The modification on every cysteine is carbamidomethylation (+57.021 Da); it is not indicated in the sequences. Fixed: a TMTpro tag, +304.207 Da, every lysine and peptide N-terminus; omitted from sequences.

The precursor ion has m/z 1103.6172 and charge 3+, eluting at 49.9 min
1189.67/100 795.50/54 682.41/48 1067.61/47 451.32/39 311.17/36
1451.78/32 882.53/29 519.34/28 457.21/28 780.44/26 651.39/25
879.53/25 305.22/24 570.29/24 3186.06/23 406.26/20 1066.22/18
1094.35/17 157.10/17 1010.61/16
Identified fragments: 157.10 int. VG; 305.22 tag ion; 406.26 b1; 451.32 y1; 519.34 b2; 651.39 y3; 682.41 b3; 780.44 y4; 795.50 b4; 882.53 b5; 1067.61 b7; 1189.67 y9; 1451.78 b11
Candidate sequences:
1) TIYISGQVGLDPSSGQLVPGGVVEEAK: probable
Modifications: only the fixed ones
Calculated mass: 3307.8161 Da
Bonds covered: 11 of 26
Organism: Mus musculus
Observed mass: 3307.830 Da
Order not shown by the fragments: G6-Q7, V8-D11, P12-V18, P19-V23, E25-A26

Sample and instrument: The biological source of the sample is Mus musculus. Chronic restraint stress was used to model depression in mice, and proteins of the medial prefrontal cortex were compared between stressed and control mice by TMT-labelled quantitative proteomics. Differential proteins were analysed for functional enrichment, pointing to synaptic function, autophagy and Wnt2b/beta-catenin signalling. Sample conditions: material: medial prefrontal cortex. Proteolysis was carried out with trypsin. Note that the instrument was Orbitrap Fusion Lumos.